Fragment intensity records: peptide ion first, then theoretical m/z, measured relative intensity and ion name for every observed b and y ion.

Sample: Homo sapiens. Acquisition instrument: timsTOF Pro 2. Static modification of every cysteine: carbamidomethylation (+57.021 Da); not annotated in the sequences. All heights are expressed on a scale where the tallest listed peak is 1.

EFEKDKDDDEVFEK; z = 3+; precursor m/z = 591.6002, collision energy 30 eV
996.416  0.50 = y8
881.389  0.46 = y7
822.375  0.69 = y13^2+
813.844  0.64 = b13^2+
766.362  0.55 = y6
749.323  0.27 = b12^2+
748.841  0.46 = y12^2+
651.335  0.23 = y5
626.254  0.54 = b10^2+
561.733  1.00 = b9^2+
522.292  0.28 = y4
504.219  0.25 = b8^2+
423.224  0.60 = y3
138.581  0.04 = y2^2+

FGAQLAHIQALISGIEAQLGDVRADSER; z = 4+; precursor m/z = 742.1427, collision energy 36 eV
1263.721  0.35 = b12
1150.637  0.35 = b11
1064.553  0.10 = y20^2+
965.005  0.28 = y18^2+
908.463  0.31 = y17^2+
851.921  1.00 = y16^2+
838.457  0.40 = b8
832.427  0.33 = y7
808.405  0.62 = y15^2+
723.353  0.71 = y13^2+
675.880  0.68 = b13^2+
632.364  0.50 = b12^2+
575.822  0.32 = b11^2+
519.280  0.90 = b10^2+
506.221  0.45 = y4
483.761  0.05 = b9^2+

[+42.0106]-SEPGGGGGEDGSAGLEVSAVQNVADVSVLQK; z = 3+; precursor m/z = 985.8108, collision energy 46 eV
1457.796  0.37 = y14
1370.764  0.50 = y13
1349.170  0.60 = y29^2+
1300.644  0.51 = y28^2+
1299.727  0.54 = y12
1215.111  0.11 = y25^2+
1200.658  0.58 = y11
1157.434  0.44 = b14
1093.569  1.00 = y22^2+
1072.600  0.94 = y10
958.557  0.35 = y9
859.488  0.06 = y8
788.451  0.62 = y7
770.295  0.48 = b9
650.367  0.90 = y12^2+
641.253  0.46 = b8
574.356  0.93 = y5
527.210  0.73 = b6
487.324  0.60 = y4
470.188  0.88 = b5
388.255  0.49 = y3

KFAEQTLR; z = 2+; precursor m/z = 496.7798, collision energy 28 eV
864.457  0.40 = y7
717.389  1.00 = y6
705.357  0.12 = b6
646.352  0.19 = y5
517.309  0.37 = y4
476.250  0.24 = b4
389.251  0.53 = y3
347.208  0.15 = b3
276.171  0.23 = b2

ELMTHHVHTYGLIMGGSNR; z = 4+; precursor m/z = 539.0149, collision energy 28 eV
1086.515  0.20 = b9
985.467  0.11 = b8
848.408  0.08 = b7
766.888  0.23 = b13^2+
749.340  0.28 = b6
710.346  0.41 = b12^2+
653.804  0.36 = b11^2+
625.293  0.24 = b10^2+
621.277  0.35 = y6
543.761  0.30 = b9^2+
490.237  1.00 = y5
433.215  0.29 = y4
376.194  0.27 = y3
289.162  0.24 = y2

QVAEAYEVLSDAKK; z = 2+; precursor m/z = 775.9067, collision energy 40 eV
1323.679  0.45 = y12
1252.642  0.35 = y11
1123.599  0.41 = y10
1052.562  0.38 = y9
1003.509  0.25 = b9
890.425  0.44 = b8
889.499  0.64 = y8
760.456  0.48 = y7
662.314  0.49 = b6
661.388  0.72 = y6
548.304  0.59 = y5
499.251  0.57 = b5
461.272  0.44 = y4
428.214  1.00 = b4
346.245  0.38 = y3